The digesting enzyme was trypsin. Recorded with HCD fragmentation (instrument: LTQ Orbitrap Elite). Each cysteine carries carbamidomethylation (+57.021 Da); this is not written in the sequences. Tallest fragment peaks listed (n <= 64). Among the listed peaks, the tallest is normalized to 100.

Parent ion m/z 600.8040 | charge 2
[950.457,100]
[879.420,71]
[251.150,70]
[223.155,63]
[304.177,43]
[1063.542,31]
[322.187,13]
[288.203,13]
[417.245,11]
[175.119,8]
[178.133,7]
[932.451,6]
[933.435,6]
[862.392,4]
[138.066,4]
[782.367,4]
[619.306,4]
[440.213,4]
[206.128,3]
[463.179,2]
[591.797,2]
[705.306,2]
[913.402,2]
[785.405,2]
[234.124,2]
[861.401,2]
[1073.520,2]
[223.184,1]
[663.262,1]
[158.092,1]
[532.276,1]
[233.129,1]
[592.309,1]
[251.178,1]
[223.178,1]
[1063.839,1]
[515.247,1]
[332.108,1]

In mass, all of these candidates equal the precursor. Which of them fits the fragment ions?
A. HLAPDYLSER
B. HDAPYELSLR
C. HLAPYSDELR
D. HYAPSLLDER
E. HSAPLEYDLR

Choice C, HLAPYSDELR. Count the b and y ions that match: 9 for A, 5 for B, 13 for C, 3 for D and 5 for E.

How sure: confident
Explained peaks:
y1: 175.119
y2: 288.203
y3: 417.245
y4: 532.276
y5: 619.306
y6: 782.367
y7: 879.420
y7(2+): 440.213
y8: 950.457
y9: 1063.542
b2: 251.150
b3: 322.187
b8: 913.402
y1-17: 158.092
y4-17: 515.247
y7-18: 861.401
y7-17: 862.392
y8-18: 932.451
y8-17: 933.435
b3-18: 304.177
a2: 223.155
precursor-18(2+): 591.797
int SDE: 332.108
int PYSD: 463.179
int PYSDEL: 705.306